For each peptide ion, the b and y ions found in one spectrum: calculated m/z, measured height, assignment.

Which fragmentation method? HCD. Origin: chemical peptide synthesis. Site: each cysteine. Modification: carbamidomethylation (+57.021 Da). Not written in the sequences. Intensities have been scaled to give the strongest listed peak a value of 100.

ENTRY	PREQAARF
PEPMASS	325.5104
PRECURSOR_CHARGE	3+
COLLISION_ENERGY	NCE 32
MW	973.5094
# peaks
(127.584, 4) <b2²⁺>
(166.086, 42) <y1>
(192.106, 13) <b3²⁺>
(254.161, 93) <b2>
(256.135, 6) <b4²⁺>
(322.187, 30) <y2>
(327.172, 6) <b6²⁺>
(383.204, 33) <b3>
(393.224, 100) <y3>
(439.236, 36) <y7²⁺>
(464.262, 78) <y4>
(511.262, 21) <b4>
(592.320, 10) <y5>
(721.363, 9) <y6>

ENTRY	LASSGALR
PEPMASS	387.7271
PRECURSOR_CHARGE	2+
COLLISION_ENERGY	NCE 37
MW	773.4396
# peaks
(175.119, 66) <y1>
(185.128, 35) <b2>
(288.203, 9) <y2>
(359.240, 6) <y3>
(416.214, 2) <b5>
(416.262, 31) <y4>
(487.251, 2) <b6>
(503.294, 28) <y5>
(590.326, 100) <y6>
(661.363, 54) <y7>

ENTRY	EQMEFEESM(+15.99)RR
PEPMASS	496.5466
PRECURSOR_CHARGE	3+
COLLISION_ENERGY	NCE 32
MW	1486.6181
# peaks
(175.119, 12) <y1>
(258.108, 8) <b2>
(283.147, 10) <y4²⁺>
(347.669, 15) <y5²⁺>
(412.190, 27) <y6²⁺>
(485.724, 78) <y7²⁺>
(550.245, 78) <y8²⁺>
(615.766, 100) <y9²⁺>
(679.795, 3) <y10²⁺>

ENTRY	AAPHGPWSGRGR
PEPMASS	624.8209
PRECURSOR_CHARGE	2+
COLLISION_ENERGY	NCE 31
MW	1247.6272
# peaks
(143.081, 2) <b2>
(175.119, 8) <y1>
(232.140, 4) <y2>
(240.134, 4) <b3>
(377.193, 8) <b4>
(434.215, 8) <b5>
(436.728, 6) <y8²⁺>
(505.257, 6) <y9²⁺>
(553.784, 100) <y10²⁺>
(589.302, 11) <y11²⁺>
(717.347, 2) <b7>
(718.374, 2) <y6>
(815.427, 13) <y7>
(872.449, 18) <y8>
(1009.507, 4) <y9>
(1074.523, 3) <b11>